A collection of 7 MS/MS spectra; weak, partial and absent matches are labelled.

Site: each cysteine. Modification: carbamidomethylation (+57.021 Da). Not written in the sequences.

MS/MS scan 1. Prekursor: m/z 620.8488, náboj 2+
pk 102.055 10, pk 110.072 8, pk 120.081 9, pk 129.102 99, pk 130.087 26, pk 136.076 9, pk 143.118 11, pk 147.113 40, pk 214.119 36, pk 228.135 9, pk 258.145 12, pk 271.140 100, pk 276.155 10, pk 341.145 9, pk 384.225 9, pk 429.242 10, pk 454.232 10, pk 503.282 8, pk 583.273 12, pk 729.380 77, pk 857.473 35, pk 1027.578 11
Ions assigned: {"E immonium": 102.06, "y1-H2O": 129.10, "y1-NH3": 130.09, "y1": 147.11, "b2": 214.12, "NL internal": 228.14, "y2-H2O": 258.15, "b3": 271.14, "y2": 276.16, "PEN internal": 341.15, "b4": 384.23, "y7++": 429.24, "PENL internal": 454.23, "y4": 503.28, "PENLE internal": 583.27, "y6": 729.38, "y7": 857.47, "y9": 1027.58}
ID: [+43.0058]-GLGLKPENLEK (very likely, 90%)
PTMs: carbamylation on the N-terminus; Cleavages seen: 7 of 10; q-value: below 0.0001; Neutral mass: 1239.683 Da

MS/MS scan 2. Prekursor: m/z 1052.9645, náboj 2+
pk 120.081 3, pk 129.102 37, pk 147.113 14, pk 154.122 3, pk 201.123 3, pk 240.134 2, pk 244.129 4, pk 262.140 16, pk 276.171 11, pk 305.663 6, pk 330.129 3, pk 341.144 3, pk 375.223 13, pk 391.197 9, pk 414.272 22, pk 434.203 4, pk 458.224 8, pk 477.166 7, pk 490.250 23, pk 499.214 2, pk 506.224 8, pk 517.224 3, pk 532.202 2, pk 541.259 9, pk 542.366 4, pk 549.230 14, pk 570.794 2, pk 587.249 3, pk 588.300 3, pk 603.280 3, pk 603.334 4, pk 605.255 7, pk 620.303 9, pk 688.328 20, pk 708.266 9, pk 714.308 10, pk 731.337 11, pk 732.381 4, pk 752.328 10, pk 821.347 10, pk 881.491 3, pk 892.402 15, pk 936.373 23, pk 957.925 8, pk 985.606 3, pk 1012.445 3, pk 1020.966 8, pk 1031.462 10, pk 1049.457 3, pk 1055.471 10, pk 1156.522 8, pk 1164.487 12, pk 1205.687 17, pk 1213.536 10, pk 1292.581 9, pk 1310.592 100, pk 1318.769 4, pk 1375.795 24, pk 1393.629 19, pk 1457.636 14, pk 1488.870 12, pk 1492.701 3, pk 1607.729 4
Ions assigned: {"F immonium": 120.08, "y1-H2O": 129.10, "y1": 147.11, "y2-H2O": 244.13, "y2": 262.14, "DDV internal": 330.13, "y3": 375.22, "b3": 434.20, "KDDV internal": 458.22, "DDVM[+15.9949] internal": 477.17, "y4": 490.25, "b4-NH3": 532.20, "b4": 549.23, "y5": 603.33, "PGTYCE internal": 708.27, "b6-CH4SO": 731.34, "y6": 732.38, "y16++": 957.93, "prec-CH4SO++": 1020.97, "y8": 1055.47, "y9": 1156.52, "y11-H2O": 1292.58, "y11": 1310.59, "y12-CH4SO": 1393.63, "y12": 1457.64, "y13-CH4SO": 1492.70, "y14-CH4SO": 1607.73}
ID: [+43.0058]-FKDDVM[+15.9949]PGTYCEIDLDK (very likely, 90%)
PTMs: carbamylation on the N-terminus and oxidation on M6; Cleavages seen: 13 of 16; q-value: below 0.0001; Neutral mass: 2103.914 Da

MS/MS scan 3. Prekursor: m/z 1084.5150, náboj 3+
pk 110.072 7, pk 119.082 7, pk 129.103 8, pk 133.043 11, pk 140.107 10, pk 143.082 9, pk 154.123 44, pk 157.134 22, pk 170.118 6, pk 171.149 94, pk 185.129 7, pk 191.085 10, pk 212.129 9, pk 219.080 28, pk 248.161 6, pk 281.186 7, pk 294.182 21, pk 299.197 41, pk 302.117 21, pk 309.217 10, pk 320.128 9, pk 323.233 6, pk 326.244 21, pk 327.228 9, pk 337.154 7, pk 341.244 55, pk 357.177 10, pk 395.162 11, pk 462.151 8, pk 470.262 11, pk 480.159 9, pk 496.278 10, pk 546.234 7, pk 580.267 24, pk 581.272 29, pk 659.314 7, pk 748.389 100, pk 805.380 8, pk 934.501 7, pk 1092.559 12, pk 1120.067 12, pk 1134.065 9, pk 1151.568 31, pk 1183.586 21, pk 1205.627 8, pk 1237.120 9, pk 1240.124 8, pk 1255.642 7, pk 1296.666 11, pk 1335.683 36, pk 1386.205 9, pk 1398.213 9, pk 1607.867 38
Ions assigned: {"H immonium": 110.07, "y1-H2O": 129.10, "C(cam) immonium": 133.04, "a2": 191.09, "b2": 219.08, "y2": 294.18, "b3-H2O": 302.12, "b3": 320.13, "PTTG internal": 357.18, "b4-H2O": 462.15, "PTTGI internal": 470.26, "b4": 480.16, "y6": 748.39, "y10": 1092.56, "y21++": 1151.57, "y13": 1335.68, "y26++": 1386.21}
ID: SMTCPTTGIPEEM[+15.9949]LTHIGSVASSVPLEDFK selected as M+1 (very likely, 90%)
PTMs: oxidation on M13; Cleavages seen: 8 of 29; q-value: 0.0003; Neutral mass: 3250.523 Da (M+1 peak)

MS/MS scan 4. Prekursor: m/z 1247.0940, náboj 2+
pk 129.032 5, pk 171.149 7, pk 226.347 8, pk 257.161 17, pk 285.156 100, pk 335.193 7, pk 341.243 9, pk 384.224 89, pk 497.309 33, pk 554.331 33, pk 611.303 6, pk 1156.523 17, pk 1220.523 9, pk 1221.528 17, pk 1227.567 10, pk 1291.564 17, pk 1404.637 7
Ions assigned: {"a3": 257.16, "b3": 285.16, "y3": 335.19, "b4": 384.22, "b5": 497.31, "b6": 554.33, "y5": 611.30, "y10-CH4SO": 1156.52, "y10": 1220.52, "y11-CH4SO": 1227.57, "y11": 1291.56, "y12": 1404.64}
ID: [+43.0058]-GALVLGYEGWLAGYQM[+15.9949]NFETSK (toss-up, 40%)
Neutral mass: 2492.173 Da

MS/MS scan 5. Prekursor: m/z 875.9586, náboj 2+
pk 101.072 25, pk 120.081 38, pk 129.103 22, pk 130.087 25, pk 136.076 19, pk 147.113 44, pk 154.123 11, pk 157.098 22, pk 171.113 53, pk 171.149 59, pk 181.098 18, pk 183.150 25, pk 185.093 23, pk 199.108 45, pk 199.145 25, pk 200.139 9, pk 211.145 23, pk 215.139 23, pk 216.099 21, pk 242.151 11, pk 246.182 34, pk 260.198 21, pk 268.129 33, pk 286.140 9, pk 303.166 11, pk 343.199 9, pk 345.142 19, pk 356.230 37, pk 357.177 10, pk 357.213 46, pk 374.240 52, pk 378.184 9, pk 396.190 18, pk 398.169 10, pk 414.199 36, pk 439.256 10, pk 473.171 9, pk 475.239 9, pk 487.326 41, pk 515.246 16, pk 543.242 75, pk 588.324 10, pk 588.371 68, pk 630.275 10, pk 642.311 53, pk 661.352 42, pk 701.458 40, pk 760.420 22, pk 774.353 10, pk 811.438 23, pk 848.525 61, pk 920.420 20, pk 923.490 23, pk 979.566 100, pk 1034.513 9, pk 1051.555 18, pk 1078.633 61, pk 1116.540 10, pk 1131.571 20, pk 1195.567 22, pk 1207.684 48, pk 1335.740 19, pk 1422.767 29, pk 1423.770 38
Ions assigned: no assignments
ID: unassigned
Neutral mass: 1749.903 Da

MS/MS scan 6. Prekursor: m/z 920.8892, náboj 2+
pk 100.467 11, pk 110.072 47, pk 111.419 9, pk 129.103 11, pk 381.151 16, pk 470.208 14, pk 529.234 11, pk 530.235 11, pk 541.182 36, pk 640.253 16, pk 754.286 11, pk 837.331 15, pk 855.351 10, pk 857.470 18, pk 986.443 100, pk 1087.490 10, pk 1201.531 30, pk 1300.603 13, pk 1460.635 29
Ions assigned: {"H immonium": 110.07, "y1-H2O": 129.10, "b3": 381.15, "y3": 470.21, "b4": 541.18, "b5": 640.25, "b7-H2O": 837.33, "b7": 855.35, "y8": 986.44, "y9": 1087.49, "y10": 1201.53, "y11": 1300.60, "y12": 1460.64}
ID: [+43.0058]-AEHCVNTPGSFQCYK (toss-up, 40%)
Neutral mass: 1839.764 Da

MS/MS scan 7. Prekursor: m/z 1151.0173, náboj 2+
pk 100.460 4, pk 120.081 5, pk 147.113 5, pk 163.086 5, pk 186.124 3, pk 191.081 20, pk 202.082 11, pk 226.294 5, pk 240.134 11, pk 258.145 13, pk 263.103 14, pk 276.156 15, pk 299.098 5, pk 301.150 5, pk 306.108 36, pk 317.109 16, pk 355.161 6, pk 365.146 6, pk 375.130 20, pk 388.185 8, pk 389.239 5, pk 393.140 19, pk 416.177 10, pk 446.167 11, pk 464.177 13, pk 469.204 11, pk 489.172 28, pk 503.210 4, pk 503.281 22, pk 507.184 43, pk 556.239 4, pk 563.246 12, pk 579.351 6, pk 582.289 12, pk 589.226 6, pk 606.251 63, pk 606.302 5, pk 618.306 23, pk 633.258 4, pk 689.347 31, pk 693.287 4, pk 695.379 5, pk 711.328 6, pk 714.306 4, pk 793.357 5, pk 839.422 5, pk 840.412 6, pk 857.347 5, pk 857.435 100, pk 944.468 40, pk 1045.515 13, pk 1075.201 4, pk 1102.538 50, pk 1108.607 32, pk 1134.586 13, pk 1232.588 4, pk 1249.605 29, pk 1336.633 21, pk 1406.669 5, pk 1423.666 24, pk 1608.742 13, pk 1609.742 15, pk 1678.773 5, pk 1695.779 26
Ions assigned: {"F immonium": 120.08, "y1": 147.11, "a1": 163.09, "b1": 191.08, "SN internal": 202.08, "PAA internal": 240.13, "y2-H2O": 258.15, "y2": 276.16, "DSN-H2O internal": 299.10, "SNV internal": 301.15, "b2": 306.11, "DSN internal": 317.11, "PAAD internal": 355.16, "a3": 365.15, "b3-H2O": 375.13, "SNVS internal": 388.19, "y3": 389.24, "b3": 393.14, "DSNV internal": 416.18, "PAADN internal": 469.20, "b4-H2O": 489.17, "y4": 503.28, "b4": 507.18, "PAADNI internal": 582.29, "b5-NH3": 589.23, "b5": 606.25, "y5": 618.31, "y6": 689.35, "b6": 693.29, "y8-H2O": 839.42, "y8-NH3": 840.41, "y8": 857.44, "y9": 944.47, "y10": 1045.52, "y11": 1102.54, "y12-NH3": 1232.59, "y12": 1249.61, "y13": 1336.63, "y14": 1423.67, "y16": 1608.74, "y16 13C": 1609.74, "y17": 1695.78}
ID: [+43.0058]-FDSNVSGQSSFGTSPAADNIEK (very likely, 90%)
PTMs: carbamylation on the N-terminus; Cleavages seen: 19 of 21; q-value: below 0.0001; Neutral mass: 2300.020 Da

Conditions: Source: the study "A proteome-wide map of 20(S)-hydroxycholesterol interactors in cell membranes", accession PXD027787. This sample is of Mus musculus origin. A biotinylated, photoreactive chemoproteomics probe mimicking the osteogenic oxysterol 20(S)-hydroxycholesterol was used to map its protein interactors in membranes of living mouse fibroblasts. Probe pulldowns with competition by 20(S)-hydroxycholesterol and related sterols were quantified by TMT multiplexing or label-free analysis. Recorded for this sample: strain: NIH3T3; material: cell lysate; extract: biotinylated 20(S)-hydroxycholesterol probe pulldown. The sample was digested using trypsin. Spectra were acquired by HCD fragmentation.